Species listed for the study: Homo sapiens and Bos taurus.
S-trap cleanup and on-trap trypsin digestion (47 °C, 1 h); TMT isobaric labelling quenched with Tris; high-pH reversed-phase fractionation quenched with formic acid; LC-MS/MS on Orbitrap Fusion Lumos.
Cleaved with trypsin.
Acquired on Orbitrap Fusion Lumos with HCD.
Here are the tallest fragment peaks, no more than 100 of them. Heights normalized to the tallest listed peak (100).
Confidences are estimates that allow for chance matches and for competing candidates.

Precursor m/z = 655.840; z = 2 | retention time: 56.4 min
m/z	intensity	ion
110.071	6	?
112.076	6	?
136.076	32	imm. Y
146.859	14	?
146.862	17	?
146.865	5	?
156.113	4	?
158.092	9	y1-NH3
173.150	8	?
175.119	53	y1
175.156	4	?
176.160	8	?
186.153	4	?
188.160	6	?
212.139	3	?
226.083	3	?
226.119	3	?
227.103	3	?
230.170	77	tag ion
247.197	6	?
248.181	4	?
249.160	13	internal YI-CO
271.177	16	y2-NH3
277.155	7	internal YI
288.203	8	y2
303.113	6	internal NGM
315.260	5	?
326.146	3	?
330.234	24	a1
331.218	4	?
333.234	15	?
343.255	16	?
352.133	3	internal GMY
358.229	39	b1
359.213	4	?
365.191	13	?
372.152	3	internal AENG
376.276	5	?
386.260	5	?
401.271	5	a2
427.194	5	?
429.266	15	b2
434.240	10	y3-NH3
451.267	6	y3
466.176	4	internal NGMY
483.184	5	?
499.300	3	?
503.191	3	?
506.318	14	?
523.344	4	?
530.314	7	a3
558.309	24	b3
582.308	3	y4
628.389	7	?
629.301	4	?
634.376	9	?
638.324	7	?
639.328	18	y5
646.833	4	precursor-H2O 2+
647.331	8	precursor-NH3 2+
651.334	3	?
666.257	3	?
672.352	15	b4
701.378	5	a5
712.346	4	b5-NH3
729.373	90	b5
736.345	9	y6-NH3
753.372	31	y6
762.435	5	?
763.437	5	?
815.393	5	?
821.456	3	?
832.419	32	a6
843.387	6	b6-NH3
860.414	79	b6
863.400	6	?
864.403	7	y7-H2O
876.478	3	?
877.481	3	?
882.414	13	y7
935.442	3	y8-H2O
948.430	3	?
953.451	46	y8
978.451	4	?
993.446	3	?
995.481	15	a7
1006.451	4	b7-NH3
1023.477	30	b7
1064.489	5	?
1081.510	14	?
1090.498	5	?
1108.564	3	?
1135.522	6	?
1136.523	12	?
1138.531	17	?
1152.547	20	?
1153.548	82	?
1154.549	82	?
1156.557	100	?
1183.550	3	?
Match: [+229.1629]-QAENGMYIR
ID confidence: 99%
Formula: C53[13C]4H92N15[15N]O17S
Calculated mass: 1309.6652 Da
Explained intensity: 55%
Backbone bonds with an ion: 8 of 8
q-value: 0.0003
Residues whose order the peaks leave open: none